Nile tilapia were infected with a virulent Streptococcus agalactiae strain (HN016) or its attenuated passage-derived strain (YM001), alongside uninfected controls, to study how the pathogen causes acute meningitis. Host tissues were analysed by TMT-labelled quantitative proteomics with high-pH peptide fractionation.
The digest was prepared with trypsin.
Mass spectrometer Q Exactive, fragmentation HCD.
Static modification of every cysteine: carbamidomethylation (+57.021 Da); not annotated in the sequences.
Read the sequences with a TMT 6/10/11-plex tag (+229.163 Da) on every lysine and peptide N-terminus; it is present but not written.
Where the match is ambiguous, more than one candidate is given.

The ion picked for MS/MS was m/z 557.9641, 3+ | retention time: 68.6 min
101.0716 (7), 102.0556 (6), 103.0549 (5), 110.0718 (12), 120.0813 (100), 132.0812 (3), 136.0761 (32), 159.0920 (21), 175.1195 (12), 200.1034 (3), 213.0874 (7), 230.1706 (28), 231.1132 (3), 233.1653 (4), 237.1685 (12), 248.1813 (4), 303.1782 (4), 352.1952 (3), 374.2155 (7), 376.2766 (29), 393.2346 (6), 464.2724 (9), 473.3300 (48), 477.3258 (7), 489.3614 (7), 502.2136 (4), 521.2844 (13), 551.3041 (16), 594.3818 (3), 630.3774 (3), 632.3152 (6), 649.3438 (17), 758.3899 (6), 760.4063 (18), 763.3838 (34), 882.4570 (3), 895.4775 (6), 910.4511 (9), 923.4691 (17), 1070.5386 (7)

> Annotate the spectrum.
101.07 is immonium Q | 120.08 is immonium F | 136.08 is immonium Y | 175.12 is y1 | 200.10 is int(AQ) | 213.09 is int(PD) | 230.17 is tag ion | 303.18 is y2 | 374.22 is y3 | 393.23 is b1 | 464.27 is b2 | 521.28 is y4 | 551.30 is b3 | 632.32 is y5-NH3 | 649.34 is y5 | 763.38 is b5 | 882.46 is a6 | 910.45 is b6

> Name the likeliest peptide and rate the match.
YASPDFIQFAQR
Chance of being right: 99%

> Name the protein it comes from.
Acetyl-coenzyme A synthetase (LOC100712210, A0A669D9B5), residues 621 to 632.